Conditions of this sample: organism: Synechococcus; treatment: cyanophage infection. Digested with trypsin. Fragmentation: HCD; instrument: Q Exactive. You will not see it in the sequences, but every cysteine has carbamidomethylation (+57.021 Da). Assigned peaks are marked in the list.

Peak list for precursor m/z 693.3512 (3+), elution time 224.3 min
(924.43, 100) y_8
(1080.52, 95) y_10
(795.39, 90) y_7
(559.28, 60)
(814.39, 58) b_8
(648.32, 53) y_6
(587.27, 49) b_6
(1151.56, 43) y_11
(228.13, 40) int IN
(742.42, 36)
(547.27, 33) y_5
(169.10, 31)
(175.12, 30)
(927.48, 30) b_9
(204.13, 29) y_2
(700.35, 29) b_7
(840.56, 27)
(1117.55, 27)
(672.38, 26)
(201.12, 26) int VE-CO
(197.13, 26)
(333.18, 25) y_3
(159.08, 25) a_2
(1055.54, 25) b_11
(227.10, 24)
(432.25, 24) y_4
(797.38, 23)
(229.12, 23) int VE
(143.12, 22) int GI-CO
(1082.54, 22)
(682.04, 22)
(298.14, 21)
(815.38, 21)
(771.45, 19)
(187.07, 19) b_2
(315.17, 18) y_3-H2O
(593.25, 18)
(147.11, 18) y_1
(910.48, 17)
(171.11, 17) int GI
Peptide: N(deam)AETGIINLAGVEFTDVEGK
Probability: 98%
Mods: deamidation on N1; Formula: C90H144N22O34; Mass error: +4.9 ppm; Bonds covered: 15 of 19; Neutral mass: 2077.032 Da